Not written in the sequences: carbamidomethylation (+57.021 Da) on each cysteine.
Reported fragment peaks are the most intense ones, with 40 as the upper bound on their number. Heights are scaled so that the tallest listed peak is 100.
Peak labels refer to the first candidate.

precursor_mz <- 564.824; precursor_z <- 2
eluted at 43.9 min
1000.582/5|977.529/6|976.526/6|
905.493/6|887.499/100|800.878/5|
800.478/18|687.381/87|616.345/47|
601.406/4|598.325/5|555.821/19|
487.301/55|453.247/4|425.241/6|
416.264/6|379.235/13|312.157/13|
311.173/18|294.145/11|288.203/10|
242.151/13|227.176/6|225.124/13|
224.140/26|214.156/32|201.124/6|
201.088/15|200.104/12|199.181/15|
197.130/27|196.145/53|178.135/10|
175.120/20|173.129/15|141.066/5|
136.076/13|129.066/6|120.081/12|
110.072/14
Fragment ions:
175.12: y1
288.20: y2
416.26: y3
487.30: y4
616.35: y5
687.38: y6
887.50: y8
1000.58: y9
242.15: b2
224.14: b2-H2O
225.12: b2-NH3
311.17: b3-H2O
312.16: b3-NH3
425.24: b4-NH3
214.16: a2
555.82: precursor-H2O^2+
173.13: int(LS-CO)
200.10: int(AQ)
201.09: int(AE)
201.12: int(LS)
Best candidate: QLSLAEAQLR, probability 99%
Modifications: none
Chemical formula: C48H85N15O16
Monoisotopic mass: 1127.6299 Da
Bonds covered: 8 of 9
From protein: Fermitin family homolog 3 (FERMT3, Q86UX7)
Position in protein: 533-542
Protein's organism: Homo sapiens
Measured neutral mass: 1127.633 Da
Order not fixed by the main ion series: S3-L4

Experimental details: Species: Homo sapiens. The peptide ions were fragmented by HCD.